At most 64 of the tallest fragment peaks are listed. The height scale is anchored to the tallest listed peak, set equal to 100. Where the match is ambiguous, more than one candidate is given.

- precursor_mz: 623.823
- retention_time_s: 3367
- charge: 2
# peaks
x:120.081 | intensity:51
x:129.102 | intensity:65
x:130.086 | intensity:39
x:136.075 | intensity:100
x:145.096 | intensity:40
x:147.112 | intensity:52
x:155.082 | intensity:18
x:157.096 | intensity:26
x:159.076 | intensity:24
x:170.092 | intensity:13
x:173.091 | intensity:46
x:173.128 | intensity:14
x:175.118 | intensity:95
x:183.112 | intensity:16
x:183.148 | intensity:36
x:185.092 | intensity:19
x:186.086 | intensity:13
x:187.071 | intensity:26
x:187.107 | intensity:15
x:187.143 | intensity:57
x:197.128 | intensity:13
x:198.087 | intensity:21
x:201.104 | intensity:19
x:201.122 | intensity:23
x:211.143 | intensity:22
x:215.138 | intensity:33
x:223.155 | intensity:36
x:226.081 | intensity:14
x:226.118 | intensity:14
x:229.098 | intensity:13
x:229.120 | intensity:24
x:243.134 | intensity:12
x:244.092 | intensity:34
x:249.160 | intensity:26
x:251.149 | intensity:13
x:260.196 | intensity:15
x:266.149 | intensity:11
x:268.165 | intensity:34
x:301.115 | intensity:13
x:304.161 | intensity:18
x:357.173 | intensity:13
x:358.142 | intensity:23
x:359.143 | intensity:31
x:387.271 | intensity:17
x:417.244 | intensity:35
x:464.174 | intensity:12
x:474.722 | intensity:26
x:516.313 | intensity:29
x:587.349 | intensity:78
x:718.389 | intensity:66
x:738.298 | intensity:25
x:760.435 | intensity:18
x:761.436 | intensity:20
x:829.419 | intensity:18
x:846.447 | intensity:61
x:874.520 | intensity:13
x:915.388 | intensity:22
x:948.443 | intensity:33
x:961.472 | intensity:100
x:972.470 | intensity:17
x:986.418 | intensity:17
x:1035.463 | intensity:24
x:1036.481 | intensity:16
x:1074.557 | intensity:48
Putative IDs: {"ATLDQMAVLER": "near certain"}
PTMs: none
Calculated monoisotopic mass: 1245.6387 Da
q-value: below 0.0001
Protein's organism: Mus musculus
Precursor neutral mass: 1245.631 Da
Stretches of unproven order: A1-T2
Annotation: 145.096 a2 | 155.082 b2-H2O | 173.091 b2 | 175.118 y1 | 268.165 b3-H2O | 304.161 y2 | 357.173 int(LDQ) | 417.244 y3 | 516.313 y4 | 587.349 y5 | 718.389 y6 | 829.419 y7-NH3 | 846.447 y7 | 961.472 y8 | 1074.557 y9

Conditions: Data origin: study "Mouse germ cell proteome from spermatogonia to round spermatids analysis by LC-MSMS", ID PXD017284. The sample derives from Mus musculus. The sample: material: male germ cells; fraction: fraction 1. The protease used was trypsin. Fragmentation by HCD; spectra measured on Q Exactive HF.